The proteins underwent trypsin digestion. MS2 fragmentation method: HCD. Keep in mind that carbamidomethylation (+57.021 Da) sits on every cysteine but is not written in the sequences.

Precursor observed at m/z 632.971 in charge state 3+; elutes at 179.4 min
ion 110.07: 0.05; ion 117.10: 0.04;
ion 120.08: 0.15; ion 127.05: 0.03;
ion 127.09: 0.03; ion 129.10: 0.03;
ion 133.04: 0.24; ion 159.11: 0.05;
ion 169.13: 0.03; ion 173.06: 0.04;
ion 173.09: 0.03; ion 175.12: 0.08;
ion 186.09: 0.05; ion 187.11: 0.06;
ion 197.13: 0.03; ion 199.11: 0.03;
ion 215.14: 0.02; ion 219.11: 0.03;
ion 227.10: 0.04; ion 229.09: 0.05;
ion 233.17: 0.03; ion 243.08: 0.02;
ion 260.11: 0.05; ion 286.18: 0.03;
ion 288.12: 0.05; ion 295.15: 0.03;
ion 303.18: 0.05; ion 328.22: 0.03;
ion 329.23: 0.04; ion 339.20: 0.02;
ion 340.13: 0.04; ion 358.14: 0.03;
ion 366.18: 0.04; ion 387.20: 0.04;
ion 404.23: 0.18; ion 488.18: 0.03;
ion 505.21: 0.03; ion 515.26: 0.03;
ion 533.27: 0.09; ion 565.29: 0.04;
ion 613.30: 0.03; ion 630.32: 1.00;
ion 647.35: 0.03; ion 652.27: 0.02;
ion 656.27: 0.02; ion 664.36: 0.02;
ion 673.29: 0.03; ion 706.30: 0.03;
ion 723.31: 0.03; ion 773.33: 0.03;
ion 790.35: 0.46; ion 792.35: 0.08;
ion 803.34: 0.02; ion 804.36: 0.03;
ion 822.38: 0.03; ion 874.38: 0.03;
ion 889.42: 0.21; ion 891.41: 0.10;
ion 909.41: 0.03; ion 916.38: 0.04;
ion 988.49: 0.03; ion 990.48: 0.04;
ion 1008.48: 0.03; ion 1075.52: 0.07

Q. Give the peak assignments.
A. y1 +R 175.12 | y3 +GA 303.18 | y4 +T 404.23 | y5 +E 533.27 | y6 +P 630.32 | y7 +C 790.35 | y8 +V 889.42 | y9 +V 988.49 | y10 +S 1075.52 | b2 +GD 173.06 | b4 +GQ 358.14 | b5 +F 505.21 | b6 +F 652.27 | b7 +A 723.31 | b8 +V 822.38 | b9 +S 909.41 | b10 +V 1008.48 | y4-NH3 387.20 | y5-H2O 515.26 | y6-NH3 613.30 | y7-NH3 773.33 | b4-H2O 340.13 | b5-NH3 488.18 | b9-H2O 891.41 | b10-H2O 990.48 | int VS-CO 159.11 | int GQ 186.09 | int VS 187.11 | int PE-CO 199.11 | int FA 219.11 | int PE 227.10 | int VC 260.11 | int VSV 286.18 | int ETG 288.12 | int FF 295.15 | int FFA 366.18 | imm. F 120.08 | imm. C(cam) 133.04

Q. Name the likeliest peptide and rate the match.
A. GDGQFFAVSVVCPETGAR - firm

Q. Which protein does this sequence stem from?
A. Elongator complex protein 1 (ELP1, O95163), residues 202 to 219.

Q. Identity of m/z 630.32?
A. At m/z 630.32: y6, corresponding to the last 6 residues (PETGAR), charge 1+.

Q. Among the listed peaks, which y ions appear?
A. y1, y3, y4, y5, y6, y7, y8, y9 and y10.

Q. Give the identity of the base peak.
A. That peak, m/z 630.32, is y6: the last 6 residues (PETGAR), charge 1+.